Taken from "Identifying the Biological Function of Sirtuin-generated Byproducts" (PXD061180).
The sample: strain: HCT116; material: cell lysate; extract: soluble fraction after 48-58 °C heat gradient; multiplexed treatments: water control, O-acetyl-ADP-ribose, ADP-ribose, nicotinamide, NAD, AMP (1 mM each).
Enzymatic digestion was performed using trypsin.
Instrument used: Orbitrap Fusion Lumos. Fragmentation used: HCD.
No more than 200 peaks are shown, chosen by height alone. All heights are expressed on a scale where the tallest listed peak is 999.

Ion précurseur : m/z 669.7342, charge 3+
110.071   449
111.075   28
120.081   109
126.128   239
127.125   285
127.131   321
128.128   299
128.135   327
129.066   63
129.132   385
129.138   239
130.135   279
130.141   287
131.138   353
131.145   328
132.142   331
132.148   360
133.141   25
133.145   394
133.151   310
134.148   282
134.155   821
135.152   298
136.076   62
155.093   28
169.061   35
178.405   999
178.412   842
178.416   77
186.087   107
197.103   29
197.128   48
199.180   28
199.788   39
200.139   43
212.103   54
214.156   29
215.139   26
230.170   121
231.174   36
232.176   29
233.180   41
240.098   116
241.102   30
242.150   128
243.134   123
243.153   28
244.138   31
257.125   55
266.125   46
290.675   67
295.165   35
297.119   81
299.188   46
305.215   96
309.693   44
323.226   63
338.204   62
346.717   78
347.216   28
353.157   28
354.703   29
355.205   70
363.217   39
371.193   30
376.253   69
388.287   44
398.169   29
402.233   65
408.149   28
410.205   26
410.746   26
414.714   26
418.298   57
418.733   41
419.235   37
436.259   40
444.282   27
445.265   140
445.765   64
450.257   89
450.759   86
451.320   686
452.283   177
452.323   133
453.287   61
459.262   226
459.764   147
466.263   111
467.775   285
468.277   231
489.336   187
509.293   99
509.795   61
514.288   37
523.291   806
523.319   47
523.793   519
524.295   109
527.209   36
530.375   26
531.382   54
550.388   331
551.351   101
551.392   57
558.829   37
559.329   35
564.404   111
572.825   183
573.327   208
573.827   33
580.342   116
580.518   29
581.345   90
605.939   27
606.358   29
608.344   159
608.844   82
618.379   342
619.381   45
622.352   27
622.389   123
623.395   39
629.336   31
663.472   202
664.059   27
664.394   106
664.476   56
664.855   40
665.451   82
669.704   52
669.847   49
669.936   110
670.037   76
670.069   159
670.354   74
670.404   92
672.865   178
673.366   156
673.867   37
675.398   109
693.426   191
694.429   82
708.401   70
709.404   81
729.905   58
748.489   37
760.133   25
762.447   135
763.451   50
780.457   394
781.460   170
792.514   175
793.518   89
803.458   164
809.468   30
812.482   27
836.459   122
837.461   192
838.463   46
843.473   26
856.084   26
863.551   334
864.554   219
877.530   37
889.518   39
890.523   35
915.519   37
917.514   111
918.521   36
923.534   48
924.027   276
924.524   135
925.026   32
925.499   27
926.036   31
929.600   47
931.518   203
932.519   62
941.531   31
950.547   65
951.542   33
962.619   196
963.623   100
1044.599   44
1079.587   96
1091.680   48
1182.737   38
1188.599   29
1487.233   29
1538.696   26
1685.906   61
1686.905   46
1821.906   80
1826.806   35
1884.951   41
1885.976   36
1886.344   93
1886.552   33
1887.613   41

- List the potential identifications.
  (tmtpro)-FVAASHQVAELVK(tmtpro) 99%

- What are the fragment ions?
  134.16: reporter
523.29: b7²⁺
451.32: y1
523.79: b7²⁺ 13C
110.07: H immonium
133.15: reporter
780.46: b5
129.13: reporter
132.15: reporter
131.14: reporter
863.55: y5
132.14: reporter
550.39: y2
131.15: reporter
128.14: reporter
127.13: reporter
133.15: reporter
128.13: reporter
135.15: reporter
130.14: reporter
127.13: reporter
134.15: reporter
130.14: reporter
129.14: reporter
126.13: reporter
459.26: b6²⁺
864.55: y5 13C
573.33: b8²⁺ 13C
663.47: y3
962.62: y6
693.43: b4
572.83: b8²⁺
672.87: b10²⁺
452.28: b1
792.51: y4
781.46: b5 13C
608.34: b9²⁺
673.37: b10²⁺ 13C
459.76: b6²⁺ 13C
762.45: b5-H2O
452.32: y1 13C
242.15: int. VAA
622.39: b3
917.51: b6
120.08: F immonium
524.30: b7²⁺ 13C2
551.35: b2
963.62: y6 13C
305.22: intact tag
450.26: b6-H2O²⁺
793.52: y4 13C
450.76: b6-H2O²⁺ 13C
694.43: b4 13C
608.84: b9²⁺ 13C
453.29: b1 13C
551.39: y2 13C
664.48: y3 13C
763.45: b5-H2O 13C
889.52: a6
623.40: b3 13C
673.87: b10²⁺ 13C2
514.29: b7-H2O²⁺
918.52: b6 13C
890.52: a6 13C
573.83: b8²⁺ 13C2
111.08: H immonium 13C
353.16: int. SHQ
243.15: int. VAA 13C
664.06: precursor-NH3³⁺
133.14: reporter

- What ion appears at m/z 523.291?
  That peak, m/z 523.291, is b7²⁺: the first 7 residues (FVAASHQ), charge 2+.